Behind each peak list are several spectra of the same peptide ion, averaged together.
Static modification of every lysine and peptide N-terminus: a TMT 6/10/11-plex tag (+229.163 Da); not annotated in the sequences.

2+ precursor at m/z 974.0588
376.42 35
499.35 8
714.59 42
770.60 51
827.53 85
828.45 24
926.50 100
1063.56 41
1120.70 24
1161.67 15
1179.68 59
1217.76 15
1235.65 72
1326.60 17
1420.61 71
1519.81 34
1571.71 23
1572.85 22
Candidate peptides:
1. VVVADNVHDFVFK (prob. 98%)
PTMs: only the fixed ones; Monoisotopic mass: 1946.1031 Da; Backbone bonds with an ion: 6 of 12; Taxon: Zea mays; Stretches of unproven order: V1-V2, A4-N6, D9-F12
Explained peaks: y1 = 376.42; y7 = 1120.70; y10 = 1420.61; y11 = 1519.81; b6 = 827.53; b7 = 926.50; b8 = 1063.56; b12 = 1571.71; y8-NH3 = 1217.76; b9-NH3 = 1161.67; a3 = 499.35; b6 M+1 = 828.45; b12 M+1 = 1572.85

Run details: In terms of species, the sample is from Zea mays. Note that fragmentation was by CID. Expect fragment mass errors of up to 0.5 m/z.